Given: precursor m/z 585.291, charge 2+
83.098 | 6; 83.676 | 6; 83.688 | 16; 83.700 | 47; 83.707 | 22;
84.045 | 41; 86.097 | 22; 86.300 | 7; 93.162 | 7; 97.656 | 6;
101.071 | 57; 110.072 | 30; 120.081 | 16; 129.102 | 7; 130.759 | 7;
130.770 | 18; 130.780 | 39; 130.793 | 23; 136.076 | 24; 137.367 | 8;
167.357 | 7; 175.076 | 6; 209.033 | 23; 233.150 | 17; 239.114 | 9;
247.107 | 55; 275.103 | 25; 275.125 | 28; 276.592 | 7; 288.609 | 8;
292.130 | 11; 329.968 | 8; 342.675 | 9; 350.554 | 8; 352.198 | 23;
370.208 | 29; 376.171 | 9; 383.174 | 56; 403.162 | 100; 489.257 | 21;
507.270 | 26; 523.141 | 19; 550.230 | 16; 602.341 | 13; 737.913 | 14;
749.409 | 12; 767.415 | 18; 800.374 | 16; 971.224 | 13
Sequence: [-17.0265]-QYQFLHHTL [99%]
Mods: cyclisation to pyroglutamate on the N-terminus
Monoisotopic mass: 1168.5665 Da
Explained intensity: 61%
Bonds covered: 6 of 8
Protein match: Tyrosine-protein phosphatase non-receptor type 7 (PTPN7, P35236)
Location: 339-347
Annotated peaks:
233.150 y2
370.208 y3
507.270 y4
767.415 y6
275.103 b2
403.162 b3
550.230 b4
800.374 b6
352.198 y3-H2O
489.257 y4-H2O
602.341 y5-H2O
749.409 y6-H2O
84.045 a1
247.107 a2
239.114 internal HT
275.125 internal HH
292.130 internal YQ
376.171 internal HHT
86.097 imm L/I
101.071 imm Q
110.072 imm H
120.081 imm F
136.076 imm Y

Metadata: The sample was prepared from Homo sapiens. Recorded for this sample: material: leukemic blasts; clinical group: acute myeloid leukemia; extract: MHC class I peptides. A protease was not used on the sample before the peptides were measured. The instrument was Q Exactive HF.